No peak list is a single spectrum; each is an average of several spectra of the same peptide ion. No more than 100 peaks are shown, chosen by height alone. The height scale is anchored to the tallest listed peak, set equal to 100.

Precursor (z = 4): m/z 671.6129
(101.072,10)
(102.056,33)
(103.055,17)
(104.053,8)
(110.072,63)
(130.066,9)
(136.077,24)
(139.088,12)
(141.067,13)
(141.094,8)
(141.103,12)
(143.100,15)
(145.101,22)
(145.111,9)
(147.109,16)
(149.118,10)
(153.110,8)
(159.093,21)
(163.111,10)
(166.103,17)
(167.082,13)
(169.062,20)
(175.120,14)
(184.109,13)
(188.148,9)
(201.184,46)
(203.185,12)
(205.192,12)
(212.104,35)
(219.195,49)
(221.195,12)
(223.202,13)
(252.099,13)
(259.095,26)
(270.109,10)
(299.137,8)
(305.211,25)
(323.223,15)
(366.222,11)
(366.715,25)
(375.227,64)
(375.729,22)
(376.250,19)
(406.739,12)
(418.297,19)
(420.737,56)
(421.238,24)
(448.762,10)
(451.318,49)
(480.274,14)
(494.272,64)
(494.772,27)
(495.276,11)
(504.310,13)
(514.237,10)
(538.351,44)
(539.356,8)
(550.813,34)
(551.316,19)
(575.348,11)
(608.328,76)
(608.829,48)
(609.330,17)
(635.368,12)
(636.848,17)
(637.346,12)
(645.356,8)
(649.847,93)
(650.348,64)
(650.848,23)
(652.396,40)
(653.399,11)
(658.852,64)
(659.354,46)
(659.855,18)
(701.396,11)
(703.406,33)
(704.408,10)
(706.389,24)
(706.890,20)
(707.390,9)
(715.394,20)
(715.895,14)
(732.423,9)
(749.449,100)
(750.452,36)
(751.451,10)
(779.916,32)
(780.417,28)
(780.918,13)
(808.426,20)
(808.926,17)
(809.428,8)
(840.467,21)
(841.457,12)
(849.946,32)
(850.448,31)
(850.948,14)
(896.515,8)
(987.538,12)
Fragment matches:
y1 +K[iTRAQ8plex]	451.318
y2 +S	538.351
y3 +N	652.396
y4 +P	749.449
y4 2+	375.227
y5 +F	896.515
y5 2+	448.762
b1 +[iTRAQ8plex]-A	376.250
b2 +Q	504.310
b3 +A	575.348
b4 +Q	703.406
b5 +H	840.467
b5 2+	420.737
b6 +F	987.538
b6 2+	494.272
b7 2+ +I	550.813
b8 2+ +D	608.328
b9 2+ +T	658.852
b10 2+ +L	715.394
b11 2+ +E	779.916
b12 2+ +G	808.426
y3-NH3	635.368
y4-NH3	732.423
y4-H2O 2+	366.222
y4-NH3 2+	366.715
b9-H2O 2+	649.847
b10-H2O 2+	706.389
b13-H2O 2+	849.946
internal PN-CO	184.109
internal PN	212.104
internal PNS	299.137
Imm-Q	101.072
Imm-E	102.056
Imm-H	110.072
intact tag	305.211
y4 2+ isotope	375.729
b5 2+ isotope	421.238
b6 2+ isotope	494.772
b6 2+ 2nd isotope	495.276
y2 isotope	539.356
b7 2+ isotope	551.316
b8 2+ isotope	608.829
b8 2+ 2nd isotope	609.330
b9-H2O 2+ isotope	650.348
b9-H2O 2+ 2nd isotope	650.848
y3 isotope	653.399
b9 2+ isotope	659.354
b9 2+ 2nd isotope	659.855
b4 isotope	704.408
b10-H2O 2+ isotope	706.890
b10-H2O 2+ 2nd isotope	707.390
b10 2+ isotope	715.895
y4 isotope	750.452
y4 2nd isotope	751.451
b11 2+ isotope	780.417
b11 2+ 2nd isotope	780.918
b12 2+ isotope	808.926
b12 2+ 2nd isotope	809.428
b5 isotope	841.457
b13-H2O 2+ isotope	850.448
b13-H2O 2+ 2nd isotope	850.948
Possible identities:
1. [iTRAQ8plex]-AQAQHFIDTLEGTAFPNSK[iTRAQ8plex] [0.99]
Modifications: an iTRAQ 8-plex tag on the N-terminus and an iTRAQ 8-plex tag on K19; Elemental formula: C106[13C]14H187N31[15N]2O36; Theoretical neutral mass: 2682.4227 Da; Share of listed intensity explained: 74%; Order not fixed by the main ion series: T13-A14

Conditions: Source species: Escherichia coli. Which fragmentation method? HCD.